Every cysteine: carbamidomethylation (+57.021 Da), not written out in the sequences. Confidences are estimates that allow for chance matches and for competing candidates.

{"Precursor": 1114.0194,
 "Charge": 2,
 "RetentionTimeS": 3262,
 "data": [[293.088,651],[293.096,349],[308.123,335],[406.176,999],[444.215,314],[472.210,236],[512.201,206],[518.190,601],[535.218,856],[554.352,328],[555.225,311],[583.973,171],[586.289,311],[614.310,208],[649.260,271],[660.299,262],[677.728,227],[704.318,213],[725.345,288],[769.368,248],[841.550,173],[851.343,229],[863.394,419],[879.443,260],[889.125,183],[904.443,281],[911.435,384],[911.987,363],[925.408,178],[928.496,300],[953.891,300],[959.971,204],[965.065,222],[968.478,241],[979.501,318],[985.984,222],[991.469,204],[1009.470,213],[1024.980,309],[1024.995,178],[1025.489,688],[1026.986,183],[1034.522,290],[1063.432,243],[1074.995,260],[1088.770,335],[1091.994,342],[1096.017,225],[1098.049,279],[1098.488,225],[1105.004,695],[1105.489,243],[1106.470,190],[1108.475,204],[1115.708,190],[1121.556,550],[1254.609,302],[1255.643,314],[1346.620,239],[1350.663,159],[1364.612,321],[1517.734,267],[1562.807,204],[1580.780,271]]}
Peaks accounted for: [(293.088, "y2"), (406.176, "y3"), (535.218, "y4"), (649.260, "y5"), (863.394, "y7"), (1106.470, "y9"), (472.210, "b4"), (1121.556, "b10"), (911.435, "b16(2+)"), (1024.995, "b18(2+)"), (518.190, "y4-NH3"), (512.201, "b5-NH3"), (1346.620, "b12-H2O"), (1105.004, "p-H2O(2+)")]
Candidate sequences:
1. EENVGLHQTLDQTLNELNC, firm
Mods: only the fixed ones | Formula: C91H147N27O36S | Monoisotopic mass: 2226.0223 Da | Precursor error: +0.9 ppm | Backbone bonds with an ion: 8 of 18 | Source protein: Tropomyosin alpha-4 chain (TPM4, P67936) | Location: 229-247 | Protein's organism: Homo sapiens | Order taken from the database: E1-V4, G5-L10, D11-Q12, T13-L14

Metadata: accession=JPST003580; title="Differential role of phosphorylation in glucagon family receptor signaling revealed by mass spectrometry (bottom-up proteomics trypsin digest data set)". Organism of origin: Homo sapiens. Sample details: strain: FreeStyle 293-F; material: cells; treatment: glucagon (1-29); dose: 1 µM; time: 10 min. Peptides were produced with trypsin as the protease.